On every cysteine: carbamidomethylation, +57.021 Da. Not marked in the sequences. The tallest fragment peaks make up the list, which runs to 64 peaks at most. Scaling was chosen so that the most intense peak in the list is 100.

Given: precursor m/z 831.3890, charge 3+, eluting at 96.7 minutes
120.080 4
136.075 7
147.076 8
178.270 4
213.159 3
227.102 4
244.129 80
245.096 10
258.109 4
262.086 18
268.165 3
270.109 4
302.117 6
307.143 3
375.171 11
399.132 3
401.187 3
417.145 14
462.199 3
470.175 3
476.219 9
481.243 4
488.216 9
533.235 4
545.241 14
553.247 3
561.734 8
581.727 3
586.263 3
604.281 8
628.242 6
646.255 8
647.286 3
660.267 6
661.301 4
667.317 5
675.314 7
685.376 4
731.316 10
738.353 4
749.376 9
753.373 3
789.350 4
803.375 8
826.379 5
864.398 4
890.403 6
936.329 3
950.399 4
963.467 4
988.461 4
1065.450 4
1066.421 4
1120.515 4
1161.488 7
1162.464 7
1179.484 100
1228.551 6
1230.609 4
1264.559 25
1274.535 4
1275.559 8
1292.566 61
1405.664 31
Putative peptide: AGEVYEASNAQYFVVDPVM(ox)VCK, 90%
Modifications: oxidation on M19
Monoisotopic mass: 2491.1399 Da
Precursor mass error: +2.1 ppm
Bonds covered: 6 of 21
Neutral mass: 2491.145 Da
Order not fixed by the main ion series: A1-E3, V4-V14, P17-V18, M19-V20, C21-K22
Labelled peaks:
| m/z | ion |
|---|---|
| 749.376 | y6 |
| 136.075 | imm Y |
| 963.467 | y8 |
| 864.398 | y7 |
| 685.376 | y6-CH4SO |
| 120.080 | imm F |
| 789.350 | b8-H2O |
| 258.109 | b3 |
| 307.143 | y2 |
| 553.247 | y4 |

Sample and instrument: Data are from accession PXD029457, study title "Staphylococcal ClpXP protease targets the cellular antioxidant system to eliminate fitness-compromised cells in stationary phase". Origin (species): Staphylococcus aureus. The digestion used trypsin. MS instrument: Orbitrap Fusion Lumos.